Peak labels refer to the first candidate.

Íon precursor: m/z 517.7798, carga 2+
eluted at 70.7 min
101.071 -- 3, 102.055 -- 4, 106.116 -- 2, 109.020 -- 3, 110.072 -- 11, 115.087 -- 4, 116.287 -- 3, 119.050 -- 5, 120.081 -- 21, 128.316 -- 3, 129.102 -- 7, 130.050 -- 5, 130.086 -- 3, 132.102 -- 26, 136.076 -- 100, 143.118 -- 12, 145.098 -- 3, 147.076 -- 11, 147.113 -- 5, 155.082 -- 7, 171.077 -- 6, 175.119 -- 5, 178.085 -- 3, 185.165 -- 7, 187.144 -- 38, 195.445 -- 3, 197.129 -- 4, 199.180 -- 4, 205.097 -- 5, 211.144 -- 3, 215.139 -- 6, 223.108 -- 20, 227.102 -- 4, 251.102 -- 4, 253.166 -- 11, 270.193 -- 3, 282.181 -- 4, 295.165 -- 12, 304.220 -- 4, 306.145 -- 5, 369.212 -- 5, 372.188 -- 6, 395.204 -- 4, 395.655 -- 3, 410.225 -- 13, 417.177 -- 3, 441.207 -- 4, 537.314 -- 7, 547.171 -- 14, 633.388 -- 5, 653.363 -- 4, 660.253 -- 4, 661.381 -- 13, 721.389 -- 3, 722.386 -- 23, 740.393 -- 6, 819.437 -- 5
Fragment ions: y1 = 132.10, y2 = 295.17, b3 = 372.19, b6 = 653.36, b7 = 740.39, b7-H2O = 722.39, int. PLA = 282.18, int. PLAS = 369.21, Imm-E = 102.06, Imm-Y = 136.08
What it could be: {"KNEPLASYL": "very likely, 95%"}
Mods: none | Formula: C47H75N11O15 | Monoisotopic mass: 1033.5444 Da | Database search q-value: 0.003 | Protein: Integrin alpha-1 (ITGA1, P56199) | Organism: Homo sapiens | Cleavage: one end was not made by the enzyme

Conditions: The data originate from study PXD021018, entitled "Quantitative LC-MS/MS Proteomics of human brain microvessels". The material is from Homo sapiens. Proteins were digested with trypsin. Instrument used: Q Exactive HF. Fragmentation used: HCD.